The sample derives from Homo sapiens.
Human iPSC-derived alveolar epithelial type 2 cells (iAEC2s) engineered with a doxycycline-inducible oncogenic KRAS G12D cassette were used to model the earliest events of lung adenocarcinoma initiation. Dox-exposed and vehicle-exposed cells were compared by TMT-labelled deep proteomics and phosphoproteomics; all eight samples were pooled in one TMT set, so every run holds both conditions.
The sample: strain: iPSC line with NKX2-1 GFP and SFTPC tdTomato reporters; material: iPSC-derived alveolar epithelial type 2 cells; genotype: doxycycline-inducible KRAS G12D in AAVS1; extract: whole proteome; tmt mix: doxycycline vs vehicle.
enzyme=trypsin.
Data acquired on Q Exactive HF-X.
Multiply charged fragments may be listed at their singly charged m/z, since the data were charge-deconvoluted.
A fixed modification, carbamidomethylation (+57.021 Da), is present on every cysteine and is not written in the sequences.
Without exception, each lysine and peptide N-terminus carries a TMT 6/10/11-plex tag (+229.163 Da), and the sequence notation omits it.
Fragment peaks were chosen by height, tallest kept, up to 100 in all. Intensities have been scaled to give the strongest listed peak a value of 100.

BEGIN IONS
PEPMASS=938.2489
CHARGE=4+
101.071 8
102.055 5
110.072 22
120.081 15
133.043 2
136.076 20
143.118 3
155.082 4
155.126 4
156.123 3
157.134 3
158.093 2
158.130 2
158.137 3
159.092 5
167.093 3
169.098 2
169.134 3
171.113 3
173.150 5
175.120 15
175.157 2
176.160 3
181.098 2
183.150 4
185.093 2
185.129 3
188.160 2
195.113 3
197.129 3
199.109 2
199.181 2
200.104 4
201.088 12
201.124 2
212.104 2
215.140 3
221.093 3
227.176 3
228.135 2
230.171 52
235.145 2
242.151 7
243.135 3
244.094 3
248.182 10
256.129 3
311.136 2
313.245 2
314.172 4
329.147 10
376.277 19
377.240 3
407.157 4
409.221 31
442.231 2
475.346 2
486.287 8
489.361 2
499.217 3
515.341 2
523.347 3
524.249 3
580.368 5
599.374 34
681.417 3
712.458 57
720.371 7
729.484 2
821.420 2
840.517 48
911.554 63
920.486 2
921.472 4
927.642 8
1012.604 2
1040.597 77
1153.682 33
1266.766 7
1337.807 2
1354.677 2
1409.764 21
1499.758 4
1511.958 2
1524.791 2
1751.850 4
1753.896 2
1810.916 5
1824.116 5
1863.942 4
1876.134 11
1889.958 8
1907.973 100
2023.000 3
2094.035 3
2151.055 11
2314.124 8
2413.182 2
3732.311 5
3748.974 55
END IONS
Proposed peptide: AGQILQAELLAVYGADPGTQDSSGKTPVDYAR (99%)
Chemical formula: C159[13C]8H267N41[15N]2O54; Theoretical neutral mass: 3748.9678 Da; Intensity explained: 74%; Cleavages seen: 23 of 31; Protein: ARF GTPase-activating protein GIT2 (GIT2, Q14161); Measured neutral mass: 3748.966 Da
Matched peaks: {"immonium Q": 101.071, "immonium E": 102.055, "immonium Y": 136.076, "int(AV-CO)": 143.118, "int(PG)": 155.082, "int(LA-CO)": 157.134, "y1-NH3": 158.093, "int(PV-CO)": 169.134, "int(AV)": 171.113, "y1": 175.120, "int(TP-H2O)": 181.098, "int(LA)": 185.129, "int(PV)": 197.129, "int(TP)": 199.109, "int(IL-CO)": 199.181, "int(QA)": 200.104, "int(AE)": 201.088, "int(EL-CO)": 215.140, "int(YG)": 221.093, "int(IL)": 227.176, "whole tag": 230.171, "int(QI)": 242.151, "int(EL)": 243.135, "int(QD)": 244.094, "int(PGT)": 256.129, "int(QAE-H2O)": 311.136, "int(AEL)": 314.172, "int(QAE)": 329.147, "int(YGAD)": 407.157, "y3": 409.221, "int(LQAE)": 442.231, "b3": 486.287, "int(PGTQD)": 499.217, "y4": 524.249, "b4": 599.374, "b5": 712.458, "y6": 720.371, "y7": 821.420, "b6": 840.517, "b7": 911.554, "a8": 1012.604, "b8": 1040.597, "b9": 1153.682, "b10": 1266.766, "b11": 1337.807, "y11": 1409.764, "y12": 1524.791, "y14": 1753.896, "y15": 1810.916, "y16-H2O": 1889.958, "y16": 1907.973, "y17": 2023.000, "y18": 2094.035, "y19": 2151.055, "y20": 2314.124, "y21": 2413.182}